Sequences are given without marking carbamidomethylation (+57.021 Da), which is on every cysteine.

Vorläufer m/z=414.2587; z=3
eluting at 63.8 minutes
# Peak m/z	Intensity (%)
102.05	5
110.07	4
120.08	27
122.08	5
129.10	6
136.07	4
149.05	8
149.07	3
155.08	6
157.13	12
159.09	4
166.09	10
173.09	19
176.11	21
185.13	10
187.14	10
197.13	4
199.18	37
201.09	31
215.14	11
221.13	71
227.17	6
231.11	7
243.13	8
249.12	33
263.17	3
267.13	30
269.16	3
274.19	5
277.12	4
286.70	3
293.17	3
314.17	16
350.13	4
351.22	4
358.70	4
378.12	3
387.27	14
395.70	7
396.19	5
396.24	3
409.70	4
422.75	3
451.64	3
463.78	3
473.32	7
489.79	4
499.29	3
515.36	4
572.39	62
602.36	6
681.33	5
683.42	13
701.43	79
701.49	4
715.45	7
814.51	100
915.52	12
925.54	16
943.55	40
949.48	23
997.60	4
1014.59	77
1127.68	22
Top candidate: LLAELEGKLRV
Conf.: almost certain
Modified residues: none
Molecular formula: C56H101N15O16
Calculated monoisotopic mass: 1239.7551 Da
Precursor error: -0.6 ppm
Matched intensity: 61%
Measured neutral mass: 1239.754 Da
Peak labels:
- y2 +RV, 274.19
- y3 +L, 387.27
- y4 +K, 515.36
- y5 +G, 572.39
- y5++, 286.70
- y6 +E, 701.43
- y6++, 351.22
- y7 +L, 814.51
- y8 +E, 943.55
- y9 +A, 1014.59
- y10 +L, 1127.68
- b2 +LL, 227.17
- y6-H2O, 683.42
- y8-H2O, 925.54
- y9-NH3++, 499.29
- a2, 199.18
- internal-LA-CO, 157.13
- internal-AE-CO, 173.09
- internal-LA, 185.13
- internal-AE, 201.09
- internal-EL-CO, 215.14
- internal-EL, 243.13
- internal-LAE, 314.17
- imm. E, 102.05

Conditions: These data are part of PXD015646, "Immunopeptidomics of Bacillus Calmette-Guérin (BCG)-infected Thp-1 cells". PMA-differentiated THP-1 cells infected with BCG-GFP; lysis, immunoprecipitation with W6/32 (HLA class I), acid elution, RP-HPLC cleanup into two pooled fractions (odd/even); nanoLC-MS/MS on Orbitrap Fusion Lumos, HCD, searched with no enzyme specificity. Recorded for this sample: organism: Homo sapiens infected with Mycobacterium bovis BCG; strain: THP-1; material: macrophage-like cells (PMA-differentiated); treatment: infection with BCG-GFP; extract: HLA class I-bound peptides (W6/32 immunoprecipitation); fraction: pooled odd HPLC fractions. Sample preparation did not include digestion with a protease. Acquired on Orbitrap Fusion Lumos.